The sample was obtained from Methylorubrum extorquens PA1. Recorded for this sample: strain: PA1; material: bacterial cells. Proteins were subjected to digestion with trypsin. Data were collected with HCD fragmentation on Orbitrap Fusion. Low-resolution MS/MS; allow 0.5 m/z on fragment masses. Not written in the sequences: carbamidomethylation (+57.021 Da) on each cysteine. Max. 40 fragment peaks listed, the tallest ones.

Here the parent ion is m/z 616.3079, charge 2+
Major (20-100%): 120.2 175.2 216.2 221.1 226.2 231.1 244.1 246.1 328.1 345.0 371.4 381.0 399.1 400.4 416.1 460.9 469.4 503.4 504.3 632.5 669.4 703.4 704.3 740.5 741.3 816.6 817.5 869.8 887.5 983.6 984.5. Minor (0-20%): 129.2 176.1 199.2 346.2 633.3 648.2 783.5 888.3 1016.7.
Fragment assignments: 175.2: y1; 246.1: y2; 503.4: y4; 632.5: y5; 703.4: y6; 816.6: y7; 887.5: y8; 1016.7: y9; 216.2: b2; 345.0: b3; 416.1: b4; 199.2: b2-NH3; 328.1: b3-NH3; 633.3: y5 iso1
Suggested sequence: TNEALAEWAAR, near certain, 99%
Modifications: none
Elemental formula: C53H82N16O18
Calculated mass: 1230.5993 Da
Error: +1.6 ppm
Matched intensity: 39%
Bonds covered: 8 of 10
Observed mass: 1230.601 Da